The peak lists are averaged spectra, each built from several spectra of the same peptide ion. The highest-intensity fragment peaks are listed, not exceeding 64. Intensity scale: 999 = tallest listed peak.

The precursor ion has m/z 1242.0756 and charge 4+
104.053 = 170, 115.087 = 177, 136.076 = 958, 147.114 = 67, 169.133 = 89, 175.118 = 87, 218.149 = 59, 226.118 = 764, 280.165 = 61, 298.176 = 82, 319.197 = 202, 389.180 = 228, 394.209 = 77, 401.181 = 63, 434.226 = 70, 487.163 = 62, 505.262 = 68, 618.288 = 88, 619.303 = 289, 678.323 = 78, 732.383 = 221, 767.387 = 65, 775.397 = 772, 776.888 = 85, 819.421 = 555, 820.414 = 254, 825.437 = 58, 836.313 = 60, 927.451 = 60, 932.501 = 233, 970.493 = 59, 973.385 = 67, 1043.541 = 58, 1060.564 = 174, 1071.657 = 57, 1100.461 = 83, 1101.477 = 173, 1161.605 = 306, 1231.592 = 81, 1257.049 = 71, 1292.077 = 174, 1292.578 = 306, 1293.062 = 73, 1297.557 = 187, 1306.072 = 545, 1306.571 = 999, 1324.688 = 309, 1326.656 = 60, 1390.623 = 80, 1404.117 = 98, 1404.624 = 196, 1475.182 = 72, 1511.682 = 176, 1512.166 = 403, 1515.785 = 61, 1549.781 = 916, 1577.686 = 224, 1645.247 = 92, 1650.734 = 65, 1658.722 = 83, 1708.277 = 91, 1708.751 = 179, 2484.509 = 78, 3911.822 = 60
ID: EC(+57.02)TNPAYHYEVN(+0.98)C(+57.02)LEYRPGTGVPVTGGMYVPQYTQLSLNADTAK
Match confidence: 0.90
Competing matches: none
PTMs: carbamidomethylation on C2, deamidation on N12 and carbamidomethylation on C13; Calculated monoisotopic mass: 4964.2732 Da; Bond coverage: 19 of 43
What each peak is:
104.053 = 170 M immonium, 115.087 = 177 unknown, 136.076 = 958 Y immonium, 147.114 = 67 y1, 169.133 = 89 unknown, 175.118 = 87 unknown, 218.149 = 59 y2, 226.118 = 764 int(PQ), 280.165 = 61 int(PVT-H2O), 298.176 = 82 int(PVT), 319.197 = 202 y3, 389.180 = 228 int(PQY), 394.209 = 77 unknown, 401.181 = 63 unknown, 434.226 = 70 y4, 487.163 = 62 b4-H2O, 505.262 = 68 y5, 618.288 = 88 int(PQYTQ), 619.303 = 289 y6, 678.323 = 78 unknown, 732.383 = 221 y7, 767.387 = 65 unknown, 775.397 = 772 y14²⁺, 776.888 = 85 unknown, 819.421 = 555 y8, 820.414 = 254 y8 M+1, 825.437 = 58 unknown, 836.313 = 60 b7, 927.451 = 60 unknown, 932.501 = 233 y9, 970.493 = 59 unknown, 973.385 = 67 b8, 1043.541 = 58 y10-NH3, 1060.564 = 174 y10, 1071.657 = 57 unknown, 1100.461 = 83 unknown, 1101.477 = 173 unknown, 1161.605 = 306 y11, 1231.592 = 81 unknown, 1257.049 = 71 unknown, 1292.077 = 174 unknown, 1292.578 = 306 unknown, 1293.062 = 73 unknown, 1297.557 = 187 b22-H2O²⁺, 1306.072 = 545 unknown, 1306.571 = 999 b22²⁺, 1324.688 = 309 y12, 1326.656 = 60 unknown, 1390.623 = 80 unknown, 1404.117 = 98 unknown, 1404.624 = 196 b24²⁺, 1475.182 = 72 unknown, 1511.682 = 176 unknown, 1512.166 = 403 b27²⁺, 1515.785 = 61 unknown, 1549.781 = 916 y14, 1577.686 = 224 b28²⁺, 1645.247 = 92 unknown, 1650.734 = 65 unknown, 1658.722 = 83 unknown, 1708.277 = 91 unknown, 1708.751 = 179 b30²⁺, 2484.509 = 78 unknown, 3911.822 = 60 unknown

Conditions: In terms of species, the sample is from Escherichia coli. The fragments were produced by HCD.